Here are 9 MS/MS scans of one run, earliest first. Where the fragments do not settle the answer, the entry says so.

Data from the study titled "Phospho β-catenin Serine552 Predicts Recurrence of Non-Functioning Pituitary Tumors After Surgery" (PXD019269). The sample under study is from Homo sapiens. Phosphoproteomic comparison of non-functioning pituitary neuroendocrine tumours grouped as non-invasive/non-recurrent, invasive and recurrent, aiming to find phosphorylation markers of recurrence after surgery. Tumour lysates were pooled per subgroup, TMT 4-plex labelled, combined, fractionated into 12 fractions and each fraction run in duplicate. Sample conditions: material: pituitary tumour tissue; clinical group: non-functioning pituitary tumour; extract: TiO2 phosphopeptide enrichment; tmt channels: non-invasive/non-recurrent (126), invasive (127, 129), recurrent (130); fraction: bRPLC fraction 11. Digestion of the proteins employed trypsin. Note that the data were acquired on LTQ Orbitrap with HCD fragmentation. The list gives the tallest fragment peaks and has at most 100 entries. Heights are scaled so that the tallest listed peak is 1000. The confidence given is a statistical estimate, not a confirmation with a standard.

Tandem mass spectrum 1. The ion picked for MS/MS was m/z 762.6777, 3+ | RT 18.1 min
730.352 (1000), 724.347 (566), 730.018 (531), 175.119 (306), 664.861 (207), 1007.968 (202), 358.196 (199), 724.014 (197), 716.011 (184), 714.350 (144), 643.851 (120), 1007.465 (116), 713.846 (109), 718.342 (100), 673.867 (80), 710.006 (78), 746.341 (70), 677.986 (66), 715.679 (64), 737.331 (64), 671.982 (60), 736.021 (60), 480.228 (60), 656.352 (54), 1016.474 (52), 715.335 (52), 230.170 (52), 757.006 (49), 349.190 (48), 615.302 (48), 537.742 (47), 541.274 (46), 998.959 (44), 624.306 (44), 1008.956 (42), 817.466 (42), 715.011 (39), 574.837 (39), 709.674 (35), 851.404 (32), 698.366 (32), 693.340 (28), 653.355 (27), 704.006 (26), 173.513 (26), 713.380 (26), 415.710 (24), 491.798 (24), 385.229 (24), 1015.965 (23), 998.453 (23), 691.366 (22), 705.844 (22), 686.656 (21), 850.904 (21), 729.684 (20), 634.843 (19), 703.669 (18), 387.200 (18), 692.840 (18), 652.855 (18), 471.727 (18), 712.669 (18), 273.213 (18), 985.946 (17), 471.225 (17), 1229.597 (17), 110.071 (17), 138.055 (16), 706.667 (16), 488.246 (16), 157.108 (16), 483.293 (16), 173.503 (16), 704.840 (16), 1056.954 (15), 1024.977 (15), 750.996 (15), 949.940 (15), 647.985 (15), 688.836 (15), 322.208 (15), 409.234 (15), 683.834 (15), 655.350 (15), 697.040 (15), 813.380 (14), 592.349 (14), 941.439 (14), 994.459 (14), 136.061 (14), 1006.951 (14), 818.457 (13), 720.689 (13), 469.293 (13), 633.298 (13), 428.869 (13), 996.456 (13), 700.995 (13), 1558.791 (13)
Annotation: {"175.119": "y1 +R", "387.200": "y3 +PD", "488.246": "y4 +T", "358.196": "y6(2+) +AR", "415.710": "y7(2+) +D", "480.228": "y8(2+) +E", "537.742": "y9(2+) +D", "322.208": "b4(2+)", "157.108": "y1-H2O", "471.225": "y4-NH3", "698.366": "y6-NH3", "349.190": "y6-H2O(2+)", "813.380": "y7-NH3", "941.439": "y8-H2O", "469.293": "b3-H2O", "385.229": "b6-H3PO4(2+)", "1229.597": "b10-H3PO4", "615.302": "b10-H3PO4(2+)", "737.331": "b12-H3PO4(2+)", "850.904": "b14-H3PO4(2+)", "1007.465": "b17-H3PO4(2+)", "273.213": "a1", "730.018": "precursor-H3PO4(3+)", "757.006": "precursor-NH3(3+)", "230.170": "intact tag", "730.352": "precursor-H3PO4(3+) isotope", "851.404": "b14-H3PO4(2+) isotope", "1007.968": "b17-H3PO4(2+) isotope"}
Match: (tmt)-ASVRGS(ph)SEEDEDARTPDR, moderate, 65%; (tmt)-AS(ph)VRGSSEEDEDARTPDR, very weak, 20%; (tmt)-ASVRGSS(ph)EEDEDARTPDR, very weak, 10%

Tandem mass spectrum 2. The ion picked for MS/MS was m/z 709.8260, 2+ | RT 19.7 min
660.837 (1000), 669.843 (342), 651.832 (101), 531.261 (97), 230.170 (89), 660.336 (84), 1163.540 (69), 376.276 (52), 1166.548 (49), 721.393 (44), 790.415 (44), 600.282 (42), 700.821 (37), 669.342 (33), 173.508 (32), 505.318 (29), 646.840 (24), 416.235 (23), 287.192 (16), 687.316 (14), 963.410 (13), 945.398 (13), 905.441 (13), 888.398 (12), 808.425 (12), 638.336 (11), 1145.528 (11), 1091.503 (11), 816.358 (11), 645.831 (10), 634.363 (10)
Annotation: {"376.276": "y1 +K(tmt)", "505.318": "y2 +E", "634.363": "y3 +E", "721.393": "y4 +S", "888.398": "y5 +S(ph)", "287.192": "b1 +(tmt)-G", "416.235": "b2 +E", "531.261": "b3 +D", "790.415": "y5-H3PO4", "905.441": "y6-H3PO4", "600.282": "b4-H3PO4", "687.316": "b5-H3PO4", "816.358": "b6-H3PO4", "945.398": "b7-H3PO4", "660.837": "precursor-H3PO4(2+)", "700.821": "precursor-H2O(2+)", "230.170": "intact tag"}
Match: (tmt)-GEDS(ph)SEEK(tmt), very strong, 98%

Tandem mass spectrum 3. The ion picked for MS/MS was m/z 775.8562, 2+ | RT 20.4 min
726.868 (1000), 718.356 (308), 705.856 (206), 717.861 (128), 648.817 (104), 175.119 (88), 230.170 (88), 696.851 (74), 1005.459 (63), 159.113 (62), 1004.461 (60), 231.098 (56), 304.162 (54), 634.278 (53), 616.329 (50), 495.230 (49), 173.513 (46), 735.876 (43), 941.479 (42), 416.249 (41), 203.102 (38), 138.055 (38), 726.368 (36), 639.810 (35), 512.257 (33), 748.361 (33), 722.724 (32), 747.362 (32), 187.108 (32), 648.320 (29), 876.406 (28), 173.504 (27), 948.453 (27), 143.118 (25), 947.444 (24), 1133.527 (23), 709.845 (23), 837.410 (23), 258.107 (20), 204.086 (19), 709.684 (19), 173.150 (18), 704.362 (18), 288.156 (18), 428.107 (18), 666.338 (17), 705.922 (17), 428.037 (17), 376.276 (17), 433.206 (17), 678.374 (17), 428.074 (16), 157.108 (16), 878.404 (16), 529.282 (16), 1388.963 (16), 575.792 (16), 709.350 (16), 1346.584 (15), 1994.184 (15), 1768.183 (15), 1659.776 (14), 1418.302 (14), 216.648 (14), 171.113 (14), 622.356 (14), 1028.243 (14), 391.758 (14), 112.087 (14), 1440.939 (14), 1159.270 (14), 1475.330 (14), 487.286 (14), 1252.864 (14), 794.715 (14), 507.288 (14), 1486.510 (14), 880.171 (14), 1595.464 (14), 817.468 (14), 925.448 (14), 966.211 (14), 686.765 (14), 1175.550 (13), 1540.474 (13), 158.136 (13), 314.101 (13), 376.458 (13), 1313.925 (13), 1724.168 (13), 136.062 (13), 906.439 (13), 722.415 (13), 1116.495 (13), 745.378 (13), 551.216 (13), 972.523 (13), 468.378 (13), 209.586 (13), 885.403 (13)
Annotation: {"175.119": "y1 +R", "304.162": "y2 +E", "416.249": "b1 +(tmt)-W", "487.286": "b2 +A", "616.329": "b3 +E", "157.108": "y1-H2O", "529.282": "y4-H3PO4", "666.338": "y5-H3PO4", "837.410": "y8-H3PO4", "906.439": "b7-H2O", "639.810": "b10-H3PO4(2+)", "726.868": "precursor-H3PO4(2+)", "258.107": "internal AEG", "112.087": "imm. R-NH3", "230.170": "intact tag"}
Match: (tmt)-WAEGGGHS(ph)RER, very strong, 99%

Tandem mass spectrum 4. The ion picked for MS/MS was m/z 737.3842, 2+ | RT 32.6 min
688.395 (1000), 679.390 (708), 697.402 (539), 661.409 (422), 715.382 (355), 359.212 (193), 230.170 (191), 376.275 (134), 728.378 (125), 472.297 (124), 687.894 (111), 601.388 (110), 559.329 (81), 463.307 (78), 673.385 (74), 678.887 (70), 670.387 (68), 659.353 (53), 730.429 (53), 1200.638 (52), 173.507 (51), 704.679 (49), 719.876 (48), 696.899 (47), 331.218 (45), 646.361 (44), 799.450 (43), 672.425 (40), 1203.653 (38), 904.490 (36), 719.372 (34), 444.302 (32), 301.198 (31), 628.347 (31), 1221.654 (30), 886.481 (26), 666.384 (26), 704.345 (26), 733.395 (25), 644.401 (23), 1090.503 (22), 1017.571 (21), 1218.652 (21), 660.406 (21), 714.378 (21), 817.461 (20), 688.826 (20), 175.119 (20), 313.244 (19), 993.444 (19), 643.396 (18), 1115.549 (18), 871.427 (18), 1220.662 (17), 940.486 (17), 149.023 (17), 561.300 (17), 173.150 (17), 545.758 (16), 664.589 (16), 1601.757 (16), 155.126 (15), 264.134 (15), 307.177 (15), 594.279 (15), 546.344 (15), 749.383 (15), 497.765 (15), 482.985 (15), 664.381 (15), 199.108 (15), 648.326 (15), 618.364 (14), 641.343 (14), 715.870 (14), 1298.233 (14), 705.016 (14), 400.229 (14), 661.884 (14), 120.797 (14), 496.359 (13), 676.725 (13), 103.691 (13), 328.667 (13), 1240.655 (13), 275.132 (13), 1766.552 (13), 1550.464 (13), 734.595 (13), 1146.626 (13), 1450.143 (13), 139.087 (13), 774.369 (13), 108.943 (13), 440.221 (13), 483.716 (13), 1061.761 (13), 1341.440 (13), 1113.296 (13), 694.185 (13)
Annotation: {"376.275": "y1 +K(tmt)", "463.307": "y2 +S", "661.409": "y4 +PT", "1115.549": "y8", "359.212": "b1 +(tmt)-E", "472.297": "b2 +I", "559.329": "b3 +S", "646.361": "b4 +S", "546.344": "y3-H2O", "643.396": "y4-H2O", "730.429": "y5-H3PO4", "817.461": "y6-H3PO4", "904.490": "y7-H3PO4", "1017.571": "y8-H3PO4", "628.347": "b4-H2O", "715.382": "b5-H3PO4", "993.444": "b7-H2O", "331.218": "a1", "444.302": "a2", "618.364": "a4", "688.395": "precursor-H3PO4(2+)", "728.378": "precursor-H2O(2+)", "199.108": "internal PT", "230.170": "intact tag"}
Match: (tmt)-EISSS(ph)PTSK(tmt), very strong, 99%

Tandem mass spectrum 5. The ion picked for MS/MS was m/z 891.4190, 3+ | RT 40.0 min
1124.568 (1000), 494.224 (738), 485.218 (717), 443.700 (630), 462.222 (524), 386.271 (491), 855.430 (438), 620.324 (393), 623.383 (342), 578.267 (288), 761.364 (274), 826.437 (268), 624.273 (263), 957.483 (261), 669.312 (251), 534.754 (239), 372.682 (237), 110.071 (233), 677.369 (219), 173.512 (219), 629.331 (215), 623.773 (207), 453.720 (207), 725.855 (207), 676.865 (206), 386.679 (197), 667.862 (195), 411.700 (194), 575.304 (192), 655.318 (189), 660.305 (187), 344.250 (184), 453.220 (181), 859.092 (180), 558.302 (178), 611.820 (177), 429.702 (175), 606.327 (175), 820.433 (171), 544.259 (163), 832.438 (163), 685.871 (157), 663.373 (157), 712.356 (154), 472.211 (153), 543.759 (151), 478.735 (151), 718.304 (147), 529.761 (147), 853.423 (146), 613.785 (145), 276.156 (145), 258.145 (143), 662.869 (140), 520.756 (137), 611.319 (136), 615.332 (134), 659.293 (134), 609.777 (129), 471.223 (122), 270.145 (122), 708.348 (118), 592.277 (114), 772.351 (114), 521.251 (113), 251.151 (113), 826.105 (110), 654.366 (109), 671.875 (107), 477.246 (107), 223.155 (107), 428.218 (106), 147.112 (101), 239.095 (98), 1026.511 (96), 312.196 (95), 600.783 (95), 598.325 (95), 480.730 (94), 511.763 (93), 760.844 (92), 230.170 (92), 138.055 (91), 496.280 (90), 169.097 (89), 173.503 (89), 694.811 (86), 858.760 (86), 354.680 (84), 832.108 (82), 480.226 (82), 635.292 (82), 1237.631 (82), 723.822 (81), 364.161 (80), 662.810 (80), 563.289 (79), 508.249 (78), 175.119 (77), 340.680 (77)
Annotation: {"175.119": "y1 +R", "558.302": "y5", "855.430": "y8 +PAE", "428.218": "y8(2+)", "478.735": "y9(2+) +T", "1124.568": "y11 +PA", "1237.631": "y12 +L", "386.271": "b1 +(tmt)-R", "453.220": "b6(2+)", "718.304": "b10(2+)", "623.383": "b4-H3PO4", "312.196": "b4-H3PO4(2+)", "600.783": "b9-H3PO4(2+)", "669.312": "b10-H3PO4(2+)", "725.855": "b11-H3PO4(2+)", "858.760": "precursor-H3PO4(3+)", "270.145": "internal PAT", "364.161": "internal PEH", "477.246": "internal PEHL", "110.071": "imm. H", "230.170": "intact tag", "453.720": "b6(2+) isotope", "859.092": "precursor-H3PO4(3+) isotope"}
Match: (tmt)-RPAS(ph)PSS(ph)PEHLPATPAESPAQR, weak, 55%; (tmt)-RPAS(ph)PS(ph)SPEHLPATPAESPAQR, very weak, 30%

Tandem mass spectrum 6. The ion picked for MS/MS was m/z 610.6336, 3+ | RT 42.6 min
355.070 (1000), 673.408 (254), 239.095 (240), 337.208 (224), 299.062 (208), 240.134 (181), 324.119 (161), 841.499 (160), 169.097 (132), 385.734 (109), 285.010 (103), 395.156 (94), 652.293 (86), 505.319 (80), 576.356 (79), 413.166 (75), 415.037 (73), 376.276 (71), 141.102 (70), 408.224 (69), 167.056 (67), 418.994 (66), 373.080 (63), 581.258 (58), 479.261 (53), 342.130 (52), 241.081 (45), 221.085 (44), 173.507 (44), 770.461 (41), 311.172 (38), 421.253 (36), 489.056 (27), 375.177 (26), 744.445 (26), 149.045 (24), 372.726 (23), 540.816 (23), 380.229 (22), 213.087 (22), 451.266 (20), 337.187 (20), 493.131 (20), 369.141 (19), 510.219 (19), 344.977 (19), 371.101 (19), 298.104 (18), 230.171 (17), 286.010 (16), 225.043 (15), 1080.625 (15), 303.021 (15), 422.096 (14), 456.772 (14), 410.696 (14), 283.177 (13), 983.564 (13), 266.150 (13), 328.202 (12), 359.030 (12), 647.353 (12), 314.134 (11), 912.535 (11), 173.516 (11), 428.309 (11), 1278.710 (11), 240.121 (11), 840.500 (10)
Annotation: {"376.276": "y1 +K(tmt)", "505.319": "y2 +E", "576.356": "y3 +A", "673.408": "y4 +P", "337.208": "y4(2+)", "770.461": "y5 +P", "385.734": "y5(2+)", "841.499": "y6 +A", "421.253": "y6(2+)", "912.535": "y7 +A", "456.772": "y7(2+)", "983.564": "y8 +A", "1080.625": "y9 +P", "540.816": "y9(2+)", "328.202": "y4-H2O(2+)", "241.081": "b2-H3PO4", "342.130": "b3-H3PO4", "422.096": "b3-H2O", "413.166": "b4-H3PO4", "493.131": "b4-H2O", "510.219": "b5-H3PO4", "581.258": "b6-H3PO4", "652.293": "b7-H3PO4", "240.134": "internal APA", "266.150": "internal APP", "311.172": "internal APAA", "337.187": "internal PAAP", "408.224": "internal PAAPA", "479.261": "internal PAAPAA", "230.171": "intact tag"}
Match: (ac)-S(ph)ETAPAAPAAAPPAEK(tmt), strong, 95%; (ac)-SET(ph)APAAPAAAPPAEK(tmt), very weak, 5%

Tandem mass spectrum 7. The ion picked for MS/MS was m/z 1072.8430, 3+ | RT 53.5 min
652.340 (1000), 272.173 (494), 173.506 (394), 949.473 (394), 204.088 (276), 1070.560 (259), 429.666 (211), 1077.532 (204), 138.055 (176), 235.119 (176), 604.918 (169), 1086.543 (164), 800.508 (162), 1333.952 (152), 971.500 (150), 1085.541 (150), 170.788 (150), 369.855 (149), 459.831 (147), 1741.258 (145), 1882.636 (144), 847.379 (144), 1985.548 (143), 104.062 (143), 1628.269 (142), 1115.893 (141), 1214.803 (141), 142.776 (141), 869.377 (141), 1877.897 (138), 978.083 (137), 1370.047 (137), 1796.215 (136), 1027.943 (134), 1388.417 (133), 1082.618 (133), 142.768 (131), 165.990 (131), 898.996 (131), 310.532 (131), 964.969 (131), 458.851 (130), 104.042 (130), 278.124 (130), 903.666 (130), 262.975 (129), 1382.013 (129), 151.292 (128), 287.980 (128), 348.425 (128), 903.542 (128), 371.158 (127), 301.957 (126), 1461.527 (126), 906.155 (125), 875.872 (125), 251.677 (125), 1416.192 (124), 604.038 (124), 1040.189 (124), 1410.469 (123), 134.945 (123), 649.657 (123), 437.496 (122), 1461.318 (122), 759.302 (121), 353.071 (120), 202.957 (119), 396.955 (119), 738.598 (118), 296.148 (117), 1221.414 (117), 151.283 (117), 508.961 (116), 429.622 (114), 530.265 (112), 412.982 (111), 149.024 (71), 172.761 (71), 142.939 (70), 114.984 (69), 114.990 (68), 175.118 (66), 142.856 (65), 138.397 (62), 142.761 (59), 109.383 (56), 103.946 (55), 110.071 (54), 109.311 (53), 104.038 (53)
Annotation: {"175.118": "y1 +R", "272.173": "y2 +P", "652.340": "y6", "949.473": "y9 +PAE", "1077.532": "y10 +Q", "971.500": "b7", "1070.560": "b8 +V", "530.265": "y10-H2O(2+)", "964.969": "b18-H3PO4(2+)", "1085.541": "b20-H3PO4(2+)", "1040.189": "precursor-H3PO4(3+)", "110.071": "imm. H"}
Match: (ac)-ADANK(tmt)AEVPGATGGDS(ph)PHLQPAEPPGEPR, strong, 85%; (ac)-ADANK(tmt)AEVPGAT(ph)GGDSPHLQPAEPPGEPR, very weak, 5%

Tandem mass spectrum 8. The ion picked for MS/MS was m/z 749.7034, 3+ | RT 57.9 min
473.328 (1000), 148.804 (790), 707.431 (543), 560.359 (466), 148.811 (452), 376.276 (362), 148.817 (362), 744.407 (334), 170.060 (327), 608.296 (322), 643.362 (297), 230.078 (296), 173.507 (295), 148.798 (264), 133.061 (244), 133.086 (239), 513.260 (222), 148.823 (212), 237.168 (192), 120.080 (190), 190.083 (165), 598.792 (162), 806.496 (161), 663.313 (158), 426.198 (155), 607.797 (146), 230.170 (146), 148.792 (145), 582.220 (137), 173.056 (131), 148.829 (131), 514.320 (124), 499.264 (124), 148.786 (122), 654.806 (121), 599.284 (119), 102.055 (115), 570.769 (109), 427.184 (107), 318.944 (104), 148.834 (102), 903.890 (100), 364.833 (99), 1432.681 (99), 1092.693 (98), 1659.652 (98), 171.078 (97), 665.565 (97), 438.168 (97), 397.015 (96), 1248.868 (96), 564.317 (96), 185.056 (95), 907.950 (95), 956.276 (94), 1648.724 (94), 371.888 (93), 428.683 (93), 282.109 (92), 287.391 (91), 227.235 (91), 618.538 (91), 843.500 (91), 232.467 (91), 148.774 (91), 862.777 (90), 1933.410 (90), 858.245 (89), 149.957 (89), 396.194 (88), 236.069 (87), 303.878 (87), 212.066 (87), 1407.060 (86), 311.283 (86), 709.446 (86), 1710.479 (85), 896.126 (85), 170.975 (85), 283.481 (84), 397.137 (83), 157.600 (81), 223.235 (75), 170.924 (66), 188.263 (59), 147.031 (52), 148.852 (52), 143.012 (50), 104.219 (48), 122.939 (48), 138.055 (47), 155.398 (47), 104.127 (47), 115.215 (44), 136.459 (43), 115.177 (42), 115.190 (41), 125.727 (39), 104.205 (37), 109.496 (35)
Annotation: {"376.276": "y1 +K(tmt)", "473.328": "y2 +P", "237.168": "y2(2+)", "560.359": "y3 +S", "707.431": "y4 +F", "806.496": "y5 +V", "514.320": "b3 +(tmt)-GNI", "643.362": "b4 +E", "744.407": "b5 +T", "102.055": "imm. E", "120.080": "imm. F", "230.170": "intact tag"}
Match: (tmt)-GNIETT(ph)SEDGQVFSPK(tmt), weak, 55%; (tmt)-GNIETTS(ph)EDGQVFSPK(tmt), weak, 40%

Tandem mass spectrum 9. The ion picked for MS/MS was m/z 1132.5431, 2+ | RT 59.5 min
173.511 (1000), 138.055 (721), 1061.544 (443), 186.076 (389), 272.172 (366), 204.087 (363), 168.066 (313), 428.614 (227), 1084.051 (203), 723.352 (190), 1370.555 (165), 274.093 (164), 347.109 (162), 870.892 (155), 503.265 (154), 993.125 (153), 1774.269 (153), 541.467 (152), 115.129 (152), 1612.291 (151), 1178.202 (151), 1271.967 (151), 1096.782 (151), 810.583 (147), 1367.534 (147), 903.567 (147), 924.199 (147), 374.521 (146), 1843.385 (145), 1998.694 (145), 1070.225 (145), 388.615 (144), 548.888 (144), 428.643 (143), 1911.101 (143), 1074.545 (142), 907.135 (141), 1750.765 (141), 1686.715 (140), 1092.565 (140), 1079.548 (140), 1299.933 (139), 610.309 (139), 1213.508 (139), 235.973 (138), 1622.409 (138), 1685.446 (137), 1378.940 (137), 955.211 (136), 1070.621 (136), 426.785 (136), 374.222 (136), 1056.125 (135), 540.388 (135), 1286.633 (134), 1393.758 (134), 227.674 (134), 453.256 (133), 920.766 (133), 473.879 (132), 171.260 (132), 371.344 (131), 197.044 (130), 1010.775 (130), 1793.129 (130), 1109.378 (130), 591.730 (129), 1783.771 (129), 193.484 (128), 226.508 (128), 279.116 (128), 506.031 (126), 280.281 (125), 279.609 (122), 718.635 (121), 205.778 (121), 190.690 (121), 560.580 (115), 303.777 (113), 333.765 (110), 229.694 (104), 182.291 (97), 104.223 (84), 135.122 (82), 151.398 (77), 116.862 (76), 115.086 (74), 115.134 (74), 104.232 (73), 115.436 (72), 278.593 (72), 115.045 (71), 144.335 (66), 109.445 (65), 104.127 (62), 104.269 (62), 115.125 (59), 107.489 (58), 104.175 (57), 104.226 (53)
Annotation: {"272.172": "y2 +PR", "374.222": "b2 +(tmt)-GS", "503.265": "b3 +E", "723.352": "b5 +GY", "1079.548": "b9", "1061.544": "b9-H2O"}
Match: (tmt)-GSEGYLAATYPTVGQTS(ph)PR, moderate, 80%